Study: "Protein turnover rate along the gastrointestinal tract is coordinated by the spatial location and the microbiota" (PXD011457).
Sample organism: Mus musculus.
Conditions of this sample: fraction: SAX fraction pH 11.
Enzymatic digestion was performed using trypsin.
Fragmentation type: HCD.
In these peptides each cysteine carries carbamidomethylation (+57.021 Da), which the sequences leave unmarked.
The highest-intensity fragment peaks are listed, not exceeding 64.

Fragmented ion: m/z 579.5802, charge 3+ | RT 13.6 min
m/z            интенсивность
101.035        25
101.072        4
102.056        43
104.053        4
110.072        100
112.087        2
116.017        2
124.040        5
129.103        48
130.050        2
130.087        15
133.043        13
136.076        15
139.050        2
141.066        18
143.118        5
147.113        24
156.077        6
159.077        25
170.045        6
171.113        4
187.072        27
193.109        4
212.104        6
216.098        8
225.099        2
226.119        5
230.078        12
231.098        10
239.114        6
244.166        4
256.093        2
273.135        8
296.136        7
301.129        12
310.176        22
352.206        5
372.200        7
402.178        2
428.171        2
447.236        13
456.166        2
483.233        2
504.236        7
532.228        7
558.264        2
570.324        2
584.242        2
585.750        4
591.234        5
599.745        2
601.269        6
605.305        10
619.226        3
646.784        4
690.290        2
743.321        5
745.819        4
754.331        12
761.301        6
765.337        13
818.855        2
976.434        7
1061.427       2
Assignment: (+43.01)-GESQRCPNCGTHYK (90%)
Chemical formula: C68H105N25O25S2
Calculated monoisotopic mass: 1735.7155 Da
Precursor error: +1.9 ppm
Intensity explained: 79%
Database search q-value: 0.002
Neutral mass: 1735.719 Da
Order taken from the database: S3-Q4, P7-N8, G10-T11
Annotation: 147.113 y1+, 310.176 y2+, 447.236 y3+, 605.305 y5+, 765.337 y6+, 976.434 y8+, 646.784 y10++, 754.331 y12++, 818.855 y13++, 101.035 b1+, 230.078 b2+, 601.269 b5+, 761.301 b6+, 129.103 y1-H2O+, 130.087 y1-NH3+, 745.819 y12-NH3++, 584.242 b5-NH3+, 141.066 internal GT-H2O, 159.077 internal GT, 212.104 internal PN, 216.098 internal SQ, 239.114 internal TH, 273.135 internal HY-CO, 296.136 internal GTH, 301.129 internal HY, 372.200 internal SQR, 402.178 internal THY, 456.166 internal CGTH, 532.228 internal SQRC, 101.072 Imm-Q, 102.056 Imm-E, 110.072 Imm-H, 112.087 Imm-R-NH3, 133.043 Imm-C(cam), 136.076 Imm-Y